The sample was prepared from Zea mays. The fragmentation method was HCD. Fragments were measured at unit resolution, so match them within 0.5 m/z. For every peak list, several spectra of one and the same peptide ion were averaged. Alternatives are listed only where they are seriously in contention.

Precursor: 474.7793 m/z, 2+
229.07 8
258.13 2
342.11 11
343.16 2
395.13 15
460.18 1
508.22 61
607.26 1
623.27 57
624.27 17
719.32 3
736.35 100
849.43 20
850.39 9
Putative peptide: VLLDLYGR [0.99]
Modifications: none; Chemical formula: C44H73N11O12; Monoisotopic mass: 947.5440 Da; Bond coverage: 5 of 7; Stretches of unproven order: Y6-R8
Annotated peaks: 395.13 -> y3, 508.22 -> y4, 623.27 -> y5, 624.27 -> y5 13C, 719.32 -> y6-NH3, 736.35 -> y6, 849.43 -> y7, 850.39 -> y7 13C